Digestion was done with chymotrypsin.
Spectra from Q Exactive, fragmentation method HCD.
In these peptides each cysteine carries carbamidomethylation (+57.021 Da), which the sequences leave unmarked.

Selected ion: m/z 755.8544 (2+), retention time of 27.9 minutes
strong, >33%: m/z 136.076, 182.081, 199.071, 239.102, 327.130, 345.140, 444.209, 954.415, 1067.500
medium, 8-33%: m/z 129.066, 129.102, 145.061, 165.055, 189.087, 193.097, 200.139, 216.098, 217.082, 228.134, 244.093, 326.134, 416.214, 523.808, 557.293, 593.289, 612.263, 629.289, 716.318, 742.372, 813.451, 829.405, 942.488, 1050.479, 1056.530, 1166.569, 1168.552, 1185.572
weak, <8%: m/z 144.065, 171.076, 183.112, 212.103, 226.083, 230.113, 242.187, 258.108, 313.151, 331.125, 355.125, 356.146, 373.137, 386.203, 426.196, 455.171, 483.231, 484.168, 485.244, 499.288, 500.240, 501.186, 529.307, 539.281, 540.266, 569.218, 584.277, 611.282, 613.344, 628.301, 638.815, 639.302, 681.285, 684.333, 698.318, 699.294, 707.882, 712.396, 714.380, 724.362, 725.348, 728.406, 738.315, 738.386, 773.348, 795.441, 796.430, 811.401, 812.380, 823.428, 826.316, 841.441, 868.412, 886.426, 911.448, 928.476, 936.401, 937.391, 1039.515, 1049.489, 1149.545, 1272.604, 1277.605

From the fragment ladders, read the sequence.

Charge 2+ and m/z 755.8544 put the neutral mass of the precursor at 1509.694 Da.

y ions: C-terminus first, starting mass water plus a proton (19.018):
y1 182.081: +163.063 = Y
y2 239.102: +57.021 = G
y3 326.134: +87.032 = S
y5 569.218: +243.084 = possibly D + Q, or E + N, or G + W
y7 826.316: +257.098 = possibly A + W, or C(+57.02) + P, or E + Q
y8 954.415: +128.099 = K
y9 1067.500: +113.085 = L/I
y10 1166.569: +99.069 = V
Mass difference, last y ion to MH+: 344.13 = a gap, not read here

Reading the b ions from the N-terminus, with a proton (1.007) as the start:
b2 217.082: +216.075 = possibly D + T, or E + S
b3 345.140: +128.058 = Q
b4 444.209: +99.069 = V
b5 557.293: +113.084 = L/I
b7 813.451: +256.158 = possibly K + Q
b8 942.488: +129.037 = E
b9 1056.530: +114.042 = N
b10 1185.572: +129.042 = E
b11 1272.604: +87.032 = S
MH+ less water exceeds the last b ion by 220.09, corresponding to possibly G + Y

Given the precursor mass, the b ion at 813.451 and the y ion at 826.316 break bonds that are 128.06 apart: Q

These singly charged ions give only part of the sequence: {216.075}QVLKQENESGY. Each L may be isoleucine.

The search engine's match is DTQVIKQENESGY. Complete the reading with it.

- DT: calculated 216.075, observed 216.075
The whole peptide comes to 1509.695 Da, against 1509.694 measured.

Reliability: high
Fragment annotation: 136.076 = imm(Y) | 145.061 = internal-SG | 182.081 = y1 | 189.087 = a2 | 199.071 = b2-H2O | 200.139 = internal-QV-CO | 212.103 = internal-TQ-H2O | 216.098 = internal-EN-CO | 217.082 = b2 | 226.083 = internal-EN-H2O | 228.134 = internal-QV | 230.113 = internal-TQ | 239.102 = y2 | 242.187 = internal-IK | 244.093 = internal-EN | 258.108 = internal-QE | 326.134 = y3 | 327.130 = b3-H2O | 331.125 = internal-NES | 345.140 = b3 | 355.125 = internal-ENE-H2O | 373.137 = internal-ENE | 386.203 = internal-KQE | 416.214 = a4 | 426.196 = b4-H2O | 444.209 = b4 | 499.288 = internal-IKQE | 539.281 = b5-H2O | 540.266 = b5-NH3 | 557.293 = b5 | 569.218 = y5 | 593.289 = b10²⁺ | 638.815 = y11-H2O²⁺ | 639.302 = y11-NH3²⁺ | 795.441 = b7-H2O | 813.451 = b7 | 826.316 = y7 | 936.401 = y8-H2O | 937.391 = y8-NH3 | 942.488 = b8 | 954.415 = y8 | 1049.489 = y9-H2O | 1050.479 = y9-NH3 | 1056.530 = b9 | 1067.500 = y9 | 1149.545 = y10-NH3 | 1166.569 = y10 | 1168.552 = b10-NH3 | 1185.572 = b10 | 1272.604 = b11 | 1277.605 = y11-NH3